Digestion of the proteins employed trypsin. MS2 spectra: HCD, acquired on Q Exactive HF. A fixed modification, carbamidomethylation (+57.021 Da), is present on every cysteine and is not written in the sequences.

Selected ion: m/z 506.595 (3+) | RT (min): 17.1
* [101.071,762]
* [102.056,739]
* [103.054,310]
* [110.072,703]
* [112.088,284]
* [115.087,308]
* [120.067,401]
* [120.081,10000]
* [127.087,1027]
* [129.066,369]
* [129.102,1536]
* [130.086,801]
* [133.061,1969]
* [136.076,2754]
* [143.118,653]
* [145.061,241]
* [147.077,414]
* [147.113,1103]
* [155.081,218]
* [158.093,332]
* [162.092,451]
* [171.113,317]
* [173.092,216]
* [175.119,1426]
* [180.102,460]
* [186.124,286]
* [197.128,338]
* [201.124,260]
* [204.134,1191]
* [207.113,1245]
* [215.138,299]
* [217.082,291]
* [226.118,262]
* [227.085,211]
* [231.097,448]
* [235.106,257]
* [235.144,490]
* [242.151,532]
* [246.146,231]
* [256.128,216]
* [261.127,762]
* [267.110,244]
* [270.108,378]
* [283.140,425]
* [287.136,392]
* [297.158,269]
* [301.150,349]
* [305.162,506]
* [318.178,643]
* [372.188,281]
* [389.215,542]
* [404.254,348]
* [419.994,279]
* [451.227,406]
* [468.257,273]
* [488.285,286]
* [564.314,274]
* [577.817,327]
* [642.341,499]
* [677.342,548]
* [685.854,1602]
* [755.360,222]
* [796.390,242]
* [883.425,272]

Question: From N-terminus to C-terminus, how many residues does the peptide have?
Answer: Number of residues: 14.

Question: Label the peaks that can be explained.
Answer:
101.071,imm. Q
102.056,imm. E
112.088,imm. R-NH3
120.081,imm. F
129.102,y1-H2O
130.086,y1-NH3
143.118,int VA-CO
147.113,y1
171.113,int VA
186.124,y2-H2O
204.134,y2
207.113,a2
217.082,int SE
235.106,b2
301.150,y3-NH3
318.178,y3
372.188,y4-NH3
389.215,y4
468.257,int VRPD
488.285,y5
577.817,y11++
642.341,y12++
677.342,b13-H2O++
685.854,y13++

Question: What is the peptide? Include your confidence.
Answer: FSEVRPDAQVANGK
Certainty: very high, 99%